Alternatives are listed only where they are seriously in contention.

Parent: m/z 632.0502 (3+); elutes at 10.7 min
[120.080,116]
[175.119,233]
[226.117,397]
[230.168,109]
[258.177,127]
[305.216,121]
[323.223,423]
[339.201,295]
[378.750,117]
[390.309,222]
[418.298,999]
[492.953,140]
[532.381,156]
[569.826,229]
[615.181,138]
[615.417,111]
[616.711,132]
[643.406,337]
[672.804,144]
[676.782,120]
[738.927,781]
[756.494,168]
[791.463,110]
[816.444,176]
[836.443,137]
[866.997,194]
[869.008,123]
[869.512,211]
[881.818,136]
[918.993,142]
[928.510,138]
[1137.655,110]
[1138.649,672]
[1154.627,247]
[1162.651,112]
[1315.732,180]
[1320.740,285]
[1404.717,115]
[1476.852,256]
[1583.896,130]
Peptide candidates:
1) (+304.21)-LPQITEIGMK(+304.21)R | high
Chemical formula: C72[13C]14H150N18[15N]4O22S; Calculated mass: 1893.1367 Da; Backbone bonds with an ion: 4 of 10; Order taken from the database: P2-Q3, T5-K10
Peak identities:
| m/z | ion |
|---|---|
| 175.119 | y1 |
| 226.117 | internal-PQ |
| 339.201 | internal-PQI |
| 390.309 | a1 |
| 418.298 | b1 |
| 492.953 | y10+++ |
| 569.826 | y7++ |
| 615.417 | a3 |
| 643.406 | b3 |
| 738.927 | y10++ |
| 756.494 | b4 |
| 1138.649 | y7 |
| 1476.852 | y10 |

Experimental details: The sample is from Homo sapiens. Experimental condition: run type: fraction series; material: spinal cord tissue; extract: high-pH reversed-phase peptide fraction; fraction: 60. The digesting enzyme was trypsin. MS/MS on Orbitrap Astral, fragmentation by HCD.